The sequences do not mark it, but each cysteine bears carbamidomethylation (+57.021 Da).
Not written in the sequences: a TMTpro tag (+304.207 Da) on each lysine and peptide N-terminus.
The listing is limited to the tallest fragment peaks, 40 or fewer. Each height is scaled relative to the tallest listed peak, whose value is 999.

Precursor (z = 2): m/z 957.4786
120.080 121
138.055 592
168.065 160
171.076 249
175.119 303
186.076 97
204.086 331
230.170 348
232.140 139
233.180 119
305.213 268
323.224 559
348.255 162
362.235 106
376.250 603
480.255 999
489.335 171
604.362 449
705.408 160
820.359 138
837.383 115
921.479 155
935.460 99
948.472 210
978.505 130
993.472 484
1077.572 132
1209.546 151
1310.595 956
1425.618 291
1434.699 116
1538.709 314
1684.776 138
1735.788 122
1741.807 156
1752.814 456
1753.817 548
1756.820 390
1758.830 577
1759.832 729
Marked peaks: immonium F at 120.080, y1 at 175.119, y2 at 232.140, whole tag at 305.213, a1 at 348.255, b1 at 376.250, y4 at 480.255, b2 at 489.335, b3 at 604.362, b4 at 705.408, y7-NH3 at 820.359, y7 at 837.383, b6 at 921.479, precursor-H2O 2+ at 948.472, b7 at 978.505, y9 at 993.472, b8 at 1077.572, y11 at 1209.546, y12 at 1310.595, y13 at 1425.618, b11 at 1434.699, y14 at 1538.709
Putative IDs:
1. ALDTSEGVNQDTFGR (confidence 0.99)
Molecular formula: C74[13C]7H129N21[15N]2O30
Precursor mass error: -1.3 ppm
Backbone bonds with an ion: 10 of 14
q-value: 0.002
Protein match: Collagen alpha-3(VI) chain (COL6A3, P12111)
Species: Homo sapiens
Measured neutral mass: 1912.943 Da

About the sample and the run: The analysed material came from Homo sapiens. The peptides come from proteins digested with trypsin. These are HCD spectra acquired on Orbitrap Exploris 480.